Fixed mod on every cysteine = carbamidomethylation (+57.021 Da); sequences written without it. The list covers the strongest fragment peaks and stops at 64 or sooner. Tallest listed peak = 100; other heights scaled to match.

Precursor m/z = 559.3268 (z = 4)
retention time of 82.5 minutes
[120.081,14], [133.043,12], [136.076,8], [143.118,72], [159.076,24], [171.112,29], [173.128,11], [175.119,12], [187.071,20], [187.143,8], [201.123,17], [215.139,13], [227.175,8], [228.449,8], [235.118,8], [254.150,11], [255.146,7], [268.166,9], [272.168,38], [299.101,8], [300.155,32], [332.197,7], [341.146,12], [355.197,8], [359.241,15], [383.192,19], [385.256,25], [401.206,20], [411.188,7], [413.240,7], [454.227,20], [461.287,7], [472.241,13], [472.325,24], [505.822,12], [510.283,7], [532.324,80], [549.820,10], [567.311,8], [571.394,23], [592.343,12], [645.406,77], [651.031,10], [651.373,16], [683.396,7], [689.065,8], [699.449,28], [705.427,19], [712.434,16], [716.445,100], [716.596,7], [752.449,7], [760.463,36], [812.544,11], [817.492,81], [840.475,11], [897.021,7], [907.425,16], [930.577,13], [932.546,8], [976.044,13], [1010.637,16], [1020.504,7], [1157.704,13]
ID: GLISALCPHKFPTLQVLALR
Estimated confidence: near certain, 99%
Elemental formula: C103H172N28O25S
Source protein: Monocyte differentiation antigen CD14 (Cd14, Q63691)
Taxon: Rattus norvegicus
Order not fixed by the main ion series: G1-L2, P8-K10, P12-T13, A18-L19
Annotated peaks:
175.119  y1
359.241  y3
472.325  y4
571.394  y5
699.449  y6
812.544  y7
1010.637  y9
505.822  y9²⁺
1157.704  y10
760.463  y13²⁺
840.475  y14²⁺
897.021  y15²⁺
932.546  y16²⁺
976.044  y17²⁺
651.031  y17³⁺
171.112  b2
143.118  a2
510.283  int PHKF
120.081  Imm-F
133.043  Imm-C(cam)

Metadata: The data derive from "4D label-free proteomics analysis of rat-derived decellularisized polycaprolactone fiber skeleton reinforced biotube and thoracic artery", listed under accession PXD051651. The sample is from Rattus norvegicus. Experimental condition: material: decellularized polycaprolactone fiber reinforced biotube. The protein sample was treated with trypsin for digestion. Tandem mass spectra were obtained on Orbitrap Fusion by means of HCD fragmentation.